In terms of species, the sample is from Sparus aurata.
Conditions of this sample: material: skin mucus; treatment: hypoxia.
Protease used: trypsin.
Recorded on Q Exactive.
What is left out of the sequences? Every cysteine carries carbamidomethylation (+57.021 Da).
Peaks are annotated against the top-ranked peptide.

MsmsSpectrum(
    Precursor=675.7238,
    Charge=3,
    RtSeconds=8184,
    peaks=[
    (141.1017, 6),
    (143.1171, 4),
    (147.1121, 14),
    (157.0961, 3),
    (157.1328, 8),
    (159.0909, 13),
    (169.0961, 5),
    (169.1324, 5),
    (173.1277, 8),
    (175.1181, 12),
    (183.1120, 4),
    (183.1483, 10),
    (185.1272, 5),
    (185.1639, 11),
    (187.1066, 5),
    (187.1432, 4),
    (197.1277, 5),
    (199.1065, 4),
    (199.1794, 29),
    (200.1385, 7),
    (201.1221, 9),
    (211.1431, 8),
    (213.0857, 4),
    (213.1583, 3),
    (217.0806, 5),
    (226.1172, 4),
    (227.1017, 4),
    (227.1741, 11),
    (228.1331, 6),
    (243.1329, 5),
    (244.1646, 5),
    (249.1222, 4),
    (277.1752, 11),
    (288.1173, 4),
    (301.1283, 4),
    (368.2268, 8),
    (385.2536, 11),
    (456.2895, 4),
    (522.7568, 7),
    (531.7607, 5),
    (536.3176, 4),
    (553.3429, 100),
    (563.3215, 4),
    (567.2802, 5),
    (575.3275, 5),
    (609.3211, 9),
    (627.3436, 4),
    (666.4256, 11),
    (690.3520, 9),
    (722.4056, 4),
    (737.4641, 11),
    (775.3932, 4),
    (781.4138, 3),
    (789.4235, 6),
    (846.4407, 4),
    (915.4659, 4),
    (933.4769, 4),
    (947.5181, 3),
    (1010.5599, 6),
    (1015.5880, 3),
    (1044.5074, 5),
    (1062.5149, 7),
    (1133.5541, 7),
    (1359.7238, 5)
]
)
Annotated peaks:
m/z 175.1181: y1
m/z 385.2536: y3
m/z 456.2895: y4
m/z 553.3429: y5
m/z 277.1752: y5²⁺
m/z 666.4256: y6
m/z 737.4641: y7
m/z 1010.5599: y10
m/z 227.1741: b2
m/z 1015.5880: b9
m/z 1359.7238: b13
m/z 368.2268: y3-NH3
m/z 536.3176: y5-NH3
m/z 947.5181: y18-H2O²⁺
m/z 199.1794: a2
m/z 141.1017: int(PA-CO)
m/z 157.0961: int(VG)
m/z 157.1328: int(AL-CO)
m/z 169.0961: int(PA)
m/z 183.1483: int(IP-CO)
m/z 185.1272: int(AL)
m/z 200.1385: int(NL-CO)
m/z 211.1431: int(IP)
m/z 217.0806: int(SE)
m/z 228.1331: int(NL)
m/z 288.1173: int(SEA)
m/z 575.3275: int(PLHNL)
m/z 690.3520: int(PLHNLD)
Proposed sequence: LIPLHNLDVGSEALPAPLR - 0.90
Modifications: none
Formula: C92H153N25O26
Mass error: +3.8 ppm
Cleavages seen: 8 of 18
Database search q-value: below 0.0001
Protein match: SEC24 homolog D, COPII coat complex component (SEC24D, A0A671YUA6)
Residues: 988-1006
Organism: Sparus aurata
Precursor neutral mass: 2024.150 Da
Residues whose order the peaks leave open: P3-V9, G10-E12, P17-L18